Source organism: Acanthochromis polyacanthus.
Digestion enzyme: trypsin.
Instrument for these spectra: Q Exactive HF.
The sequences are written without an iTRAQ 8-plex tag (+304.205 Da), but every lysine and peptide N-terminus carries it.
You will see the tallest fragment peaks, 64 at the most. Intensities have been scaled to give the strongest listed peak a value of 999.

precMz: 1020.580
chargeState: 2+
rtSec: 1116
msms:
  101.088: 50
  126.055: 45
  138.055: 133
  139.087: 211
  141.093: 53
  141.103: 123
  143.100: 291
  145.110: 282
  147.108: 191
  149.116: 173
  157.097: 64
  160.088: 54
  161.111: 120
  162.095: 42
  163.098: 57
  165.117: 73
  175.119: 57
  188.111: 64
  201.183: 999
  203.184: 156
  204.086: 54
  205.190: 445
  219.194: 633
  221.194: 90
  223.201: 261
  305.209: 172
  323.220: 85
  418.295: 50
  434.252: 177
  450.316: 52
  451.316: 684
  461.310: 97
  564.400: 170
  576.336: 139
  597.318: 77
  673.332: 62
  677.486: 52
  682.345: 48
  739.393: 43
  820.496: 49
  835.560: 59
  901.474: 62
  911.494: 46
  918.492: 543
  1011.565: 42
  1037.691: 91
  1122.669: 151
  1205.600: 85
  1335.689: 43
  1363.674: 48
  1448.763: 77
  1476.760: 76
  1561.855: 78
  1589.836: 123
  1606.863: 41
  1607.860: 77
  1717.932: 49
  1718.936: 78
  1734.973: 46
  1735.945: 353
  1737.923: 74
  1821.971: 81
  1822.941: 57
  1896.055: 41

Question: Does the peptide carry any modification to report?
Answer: The answer is no.

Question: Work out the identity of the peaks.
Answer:
- y1, 451.316
- b6, 918.492
- cleaved tag, 305.209
- y2, 564.400
- y8, 1122.669
- b2, 576.336
- b13, 1589.836
- b1, 461.310
- b9, 1205.600
- y13-H2O, 1561.855
- a12, 1448.763
- b12, 1476.760
- b6-NH3, 901.474
- b11-H2O 2+, 673.332
- y5, 835.560
- y3, 677.486
- b11 2+, 682.345
- b11, 1363.674
- prec-H2O 2+, 1011.565

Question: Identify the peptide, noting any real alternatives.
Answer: RDVAGDASESALLK (confident)

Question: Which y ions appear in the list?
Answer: y1, y2, y3, y5 and y8.

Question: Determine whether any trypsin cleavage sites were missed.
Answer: Uncut after R1; total 1.

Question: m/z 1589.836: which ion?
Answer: m/z 1589.836 is b13: the first 13 residues (RDVAGDASESALL), charge 1+.

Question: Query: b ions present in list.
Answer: b1, b2, b6, b9, b11, b12 and b13.